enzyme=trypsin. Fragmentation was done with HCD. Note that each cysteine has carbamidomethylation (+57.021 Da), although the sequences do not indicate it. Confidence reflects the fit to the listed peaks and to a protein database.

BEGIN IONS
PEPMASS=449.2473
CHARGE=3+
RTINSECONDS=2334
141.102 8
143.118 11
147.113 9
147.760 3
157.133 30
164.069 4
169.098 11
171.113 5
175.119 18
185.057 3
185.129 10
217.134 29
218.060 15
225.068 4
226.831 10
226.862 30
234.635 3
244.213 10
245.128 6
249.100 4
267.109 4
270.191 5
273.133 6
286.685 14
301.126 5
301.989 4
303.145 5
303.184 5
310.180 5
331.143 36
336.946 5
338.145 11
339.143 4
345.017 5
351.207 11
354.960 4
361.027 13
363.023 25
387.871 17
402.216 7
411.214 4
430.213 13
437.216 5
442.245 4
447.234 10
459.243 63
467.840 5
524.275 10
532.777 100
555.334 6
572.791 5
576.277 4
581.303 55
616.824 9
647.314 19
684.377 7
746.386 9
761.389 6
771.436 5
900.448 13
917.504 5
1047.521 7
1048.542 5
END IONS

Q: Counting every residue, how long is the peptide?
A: 11 residues.

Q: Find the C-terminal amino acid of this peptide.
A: R (arginine).

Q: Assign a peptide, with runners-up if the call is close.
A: LAPFSEELRQR 99%

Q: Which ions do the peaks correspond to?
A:
mz,ion
175.119,y1
286.685,y4++
351.207,y5++
459.243,y7++
532.777,y8++
581.303,y9++
387.871,y9+++
616.824,y10++
185.129,b2
555.334,y4-NH3
684.377,y5-NH3
900.448,y7-NH3
1047.521,y8-NH3
572.791,y9-NH3++
157.133,a2
141.102,int. AP-CO
169.098,int. AP
217.134,int. PF-CO
245.128,int. PF
270.191,int. LR